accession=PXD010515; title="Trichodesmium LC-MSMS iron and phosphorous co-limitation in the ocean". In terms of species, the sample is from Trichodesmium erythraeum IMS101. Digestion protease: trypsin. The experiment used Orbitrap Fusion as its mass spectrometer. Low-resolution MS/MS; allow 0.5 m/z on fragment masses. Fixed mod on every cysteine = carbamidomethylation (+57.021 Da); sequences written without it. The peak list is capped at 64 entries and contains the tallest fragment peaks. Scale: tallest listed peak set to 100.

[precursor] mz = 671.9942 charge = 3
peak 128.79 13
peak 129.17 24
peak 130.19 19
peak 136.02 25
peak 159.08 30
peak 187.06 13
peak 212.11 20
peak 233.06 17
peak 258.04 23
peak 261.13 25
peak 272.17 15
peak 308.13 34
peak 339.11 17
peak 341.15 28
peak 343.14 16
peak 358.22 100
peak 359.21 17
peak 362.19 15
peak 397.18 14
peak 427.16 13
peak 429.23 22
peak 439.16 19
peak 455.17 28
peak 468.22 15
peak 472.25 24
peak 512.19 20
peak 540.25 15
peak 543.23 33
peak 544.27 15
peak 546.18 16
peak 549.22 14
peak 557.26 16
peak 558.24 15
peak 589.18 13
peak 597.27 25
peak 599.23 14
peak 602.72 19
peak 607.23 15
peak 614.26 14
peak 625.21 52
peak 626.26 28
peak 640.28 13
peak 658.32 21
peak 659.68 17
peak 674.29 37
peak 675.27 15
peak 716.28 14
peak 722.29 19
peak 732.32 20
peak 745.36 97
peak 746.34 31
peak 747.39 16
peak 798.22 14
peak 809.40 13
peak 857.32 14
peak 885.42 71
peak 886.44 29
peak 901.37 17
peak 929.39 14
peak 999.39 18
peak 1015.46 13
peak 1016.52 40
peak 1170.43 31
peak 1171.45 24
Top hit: LGHMWPYIN[+0.9840]GVAMANPNK (prob. 0.95)
Formula: C91H136N24O24S2; Calculated mass: 2012.9601 Da; Error: +0.3 ppm; Bond coverage: 14 of 17; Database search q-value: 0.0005; Source protein: Transketolase-like (Tery_0721, Q118C1); Location: 145-162; Observed mass: 2012.961 Da
Explained peaks:
- 358.22: y3+
- 745.36: y7+
- 885.42: b7+
- 625.21: b5+
- 1016.52: y10+
- 674.29: y6+
- 308.13: b3+
- 543.23: y5+
- 1170.43: b10+
- 746.34: y7+ iso1
- 159.08: imm W
- 886.44: b7+ iso1
- 341.15: y3-NH3+
- 455.17: y4-NH3+
- 626.26: b5+ iso1
- 597.27: a5+
- 136.02: imm Y
- 261.13: y2+
- 472.25: y4+
- 1171.45: b10+ iso1
- 439.16: b4+
- 722.29: b6+
- 999.39: y10-NH3+
- 359.21: y3+ iso1
- 901.37: y9+
- 557.26: b9++
- 675.27: y6+ iso1
- 607.23: b5-H2O+
- 544.27: y5+ iso1
- 272.17: y5++